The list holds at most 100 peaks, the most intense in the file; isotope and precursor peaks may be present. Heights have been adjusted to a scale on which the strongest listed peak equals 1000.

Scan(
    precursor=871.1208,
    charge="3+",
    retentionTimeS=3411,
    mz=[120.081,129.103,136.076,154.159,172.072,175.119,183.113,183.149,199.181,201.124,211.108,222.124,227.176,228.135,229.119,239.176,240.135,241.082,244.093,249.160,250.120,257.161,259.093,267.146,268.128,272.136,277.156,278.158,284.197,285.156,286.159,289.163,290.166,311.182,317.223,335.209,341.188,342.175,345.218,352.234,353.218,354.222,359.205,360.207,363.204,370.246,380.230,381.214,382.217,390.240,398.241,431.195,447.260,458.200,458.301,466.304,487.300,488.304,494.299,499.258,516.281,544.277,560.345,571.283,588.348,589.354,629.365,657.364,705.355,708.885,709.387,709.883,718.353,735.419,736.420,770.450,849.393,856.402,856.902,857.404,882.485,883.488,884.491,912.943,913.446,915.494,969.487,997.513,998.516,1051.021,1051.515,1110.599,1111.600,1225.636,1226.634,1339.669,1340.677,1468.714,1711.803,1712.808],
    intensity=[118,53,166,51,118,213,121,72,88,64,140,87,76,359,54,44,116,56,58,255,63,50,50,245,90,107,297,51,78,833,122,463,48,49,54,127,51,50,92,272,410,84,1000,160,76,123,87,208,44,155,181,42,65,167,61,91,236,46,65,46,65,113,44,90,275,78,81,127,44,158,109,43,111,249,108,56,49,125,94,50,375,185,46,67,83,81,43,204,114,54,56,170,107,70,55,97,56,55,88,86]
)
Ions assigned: [(359.205, "y3"), (285.156, "b3"), (882.485, "y7"), (228.135, "b2"), (277.156, "internal IY"), (588.348, "y5"), (249.160, "internal IY-CO"), (735.419, "y6"), (267.146, "b3-H2O"), (487.300, "y4"), (175.119, "y1"), (381.214, "b4-NH3"), (997.513, "y8"), (883.488, "y7 isotope"), (398.241, "b4"), (1110.599, "y9"), (136.076, "Y immonium"), (360.207, "y3 isotope"), (390.240, "internal IIY"), (211.108, "b2-NH3"), (657.364, "b6-NH3"), (856.402, "y15++"), (370.246, "a4"), (286.159, "b3 isotope"), (120.081, "F immonium"), (172.072, "internal NG"), (998.516, "y8 isotope"), (736.420, "y6 isotope"), (1111.600, "y9 isotope"), (1339.669, "y11"), (856.902, "y15++ isotope"), (268.128, "b3-NH3"), (199.181, "internal II-CO"), (1711.803, "y15"), (380.230, "b4-H2O"), (1712.808, "y15 isotope"), (913.446, "y16++ isotope"), (284.197, "internal GII"), (589.354, "y5 isotope"), (227.176, "internal II"), (1225.636, "y10"), (912.943, "y16++"), (447.260, "internal GIIY"), (494.299, "b5-NH3"), (201.124, "internal DL-CO"), (244.093, "internal EN"), (1340.677, "y11 isotope"), (770.450, "b7-NH3"), (241.082, "internal EE-H2O"), (1051.515, "y18++ isotope"), (1226.634, "y10 isotope"), (1468.714, "y12"), (1051.021, "y18++"), (229.119, "internal DL"), (278.158, "internal IY isotope"), (342.175, "y3-NH3"), (257.161, "a3"), (857.404, "y15++ 2nd isotope"), (259.093, "internal EE"), (488.304, "y4 isotope"), (499.258, "y8++"), (884.491, "y7 2nd isotope"), (382.217, "b4-NH3 isotope"), (969.487, "y17++")]
Interpretation: LNGIIYLLGGEENDLDFFTKPSR
How sure: very strong
PTMs: none | Elemental formula: C119H183N29O37 | Share of listed intensity explained: 71% | Backbone bonds with an ion: 18 of 22 | Source protein: Kelch repeat and BTB domain-containing protein 4 (KBTBD4, Q9NVX7) | Precursor neutral mass: 2610.341 Da | Stretches of unproven order: L1-N2, G9-E11, P21-S22

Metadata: The origin of the sample is Homo sapiens. Fragmentation was carried out by HCD.